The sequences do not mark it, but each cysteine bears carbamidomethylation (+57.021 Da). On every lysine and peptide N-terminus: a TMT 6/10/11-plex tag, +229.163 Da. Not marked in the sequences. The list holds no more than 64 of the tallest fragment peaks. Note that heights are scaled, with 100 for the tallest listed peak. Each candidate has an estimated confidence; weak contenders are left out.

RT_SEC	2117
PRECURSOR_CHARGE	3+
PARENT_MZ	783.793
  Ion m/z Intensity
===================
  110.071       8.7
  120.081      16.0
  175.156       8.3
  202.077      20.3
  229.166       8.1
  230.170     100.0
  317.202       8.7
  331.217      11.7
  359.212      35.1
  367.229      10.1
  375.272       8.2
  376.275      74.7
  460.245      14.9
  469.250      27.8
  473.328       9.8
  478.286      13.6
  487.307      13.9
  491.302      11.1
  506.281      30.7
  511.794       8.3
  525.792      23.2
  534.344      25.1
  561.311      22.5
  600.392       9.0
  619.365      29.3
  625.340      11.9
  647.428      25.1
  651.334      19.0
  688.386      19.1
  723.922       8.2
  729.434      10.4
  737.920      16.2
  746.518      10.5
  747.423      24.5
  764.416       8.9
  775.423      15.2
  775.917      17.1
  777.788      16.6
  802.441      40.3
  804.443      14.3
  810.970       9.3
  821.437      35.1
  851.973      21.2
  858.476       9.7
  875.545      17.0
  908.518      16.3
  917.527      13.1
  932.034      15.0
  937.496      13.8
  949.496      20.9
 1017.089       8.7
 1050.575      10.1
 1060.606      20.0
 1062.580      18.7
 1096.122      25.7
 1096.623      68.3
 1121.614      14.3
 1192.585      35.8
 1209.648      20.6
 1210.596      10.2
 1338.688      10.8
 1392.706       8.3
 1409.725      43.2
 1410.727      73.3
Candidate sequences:
1) SGILEECKVEVLGTK, probability 99%
Chemical formula: C95[13C]12H184N21[15N]3O31S
Intensity explained: 34%
Bonds covered: 11 of 14
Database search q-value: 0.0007
Observed mass: 2348.357 Da
Residues whose order the peaks leave open: G2-I3, C7-K8, G13-T14
Annotation: 230.170 [tag ion], 317.202 [b1], 376.275 [y1], 487.307 [b3], 534.344 [y3], 600.392 [b4], 647.428 [y4], 688.386 [b8^2], 729.434 [b5], 737.920 [b9^2], 777.788 [p-H2O^3], 802.441 [b10^2], 810.970 [y10^2], 851.973 [b11^2], 858.476 [b6], 875.545 [y6], 908.518 [b12^2], 932.034 [y12^2], 1017.089 [y14^2]

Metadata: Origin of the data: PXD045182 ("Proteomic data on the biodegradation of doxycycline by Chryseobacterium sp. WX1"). In terms of species, the sample is from Chryseobacterium sp. P567. Sample details: strain: WX1; material: cells; time: 24 h; medium: doxycycline degradation medium. For digestion, trypsin was used. Measured on Orbitrap Exploris 480 (HCD).